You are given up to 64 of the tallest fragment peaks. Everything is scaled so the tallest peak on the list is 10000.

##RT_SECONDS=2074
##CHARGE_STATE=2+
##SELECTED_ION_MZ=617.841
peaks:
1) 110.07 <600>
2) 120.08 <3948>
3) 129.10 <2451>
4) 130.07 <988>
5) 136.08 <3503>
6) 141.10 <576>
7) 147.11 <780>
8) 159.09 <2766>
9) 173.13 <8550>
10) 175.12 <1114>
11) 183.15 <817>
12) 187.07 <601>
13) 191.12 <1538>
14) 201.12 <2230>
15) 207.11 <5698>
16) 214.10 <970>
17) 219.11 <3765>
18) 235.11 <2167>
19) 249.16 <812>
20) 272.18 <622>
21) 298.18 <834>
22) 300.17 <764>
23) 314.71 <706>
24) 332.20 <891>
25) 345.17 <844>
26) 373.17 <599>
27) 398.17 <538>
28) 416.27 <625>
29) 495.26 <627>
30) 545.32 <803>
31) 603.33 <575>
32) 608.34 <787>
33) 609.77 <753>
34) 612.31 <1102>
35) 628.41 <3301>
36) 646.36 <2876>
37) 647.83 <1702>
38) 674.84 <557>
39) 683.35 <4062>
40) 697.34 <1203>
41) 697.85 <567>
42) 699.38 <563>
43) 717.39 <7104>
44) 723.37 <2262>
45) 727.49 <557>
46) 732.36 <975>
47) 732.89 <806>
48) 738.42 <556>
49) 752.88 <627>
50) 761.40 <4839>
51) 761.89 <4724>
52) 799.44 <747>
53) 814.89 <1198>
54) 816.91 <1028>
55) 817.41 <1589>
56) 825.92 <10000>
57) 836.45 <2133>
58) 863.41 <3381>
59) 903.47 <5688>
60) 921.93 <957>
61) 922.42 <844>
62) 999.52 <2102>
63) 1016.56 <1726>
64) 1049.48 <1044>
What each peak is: 175.12 = y1 +R, 416.27 = y3 +IQ, 646.36 = y5 +TE, 717.39 = y6 +A, 903.47 = y7 +W, 1016.56 = y8 +L, 219.11 = b2 +FA, 332.20 = b3 +L, 699.38 = y6-H2O, 191.12 = a2, 120.08 = immonium F, 159.09 = immonium W
Assignment: FALWATEIQR - 0.90
Backbone bonds with an ion: 6 of 9 | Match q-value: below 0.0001 | Protein match: Adenylosuccinate lyase (purB, Q6LYM0) | Precursor neutral mass: 1233.667 Da | Residues whose order the peaks leave open: F1-A2, T6-E7, I8-Q9

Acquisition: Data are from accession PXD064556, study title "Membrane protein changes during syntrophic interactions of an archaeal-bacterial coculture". Organisms in this study: Nitratidesulfovibrio vulgaris str. Hildenborough and Methanococcus maripaludis S2. Sample details: material: whole cells; medium: CCMA medium, anaerobic, 37 °C; time: stationary phase. Cleaved with trypsin. The instrument was Orbitrap Exploris 480, and the fragmentation method was HCD.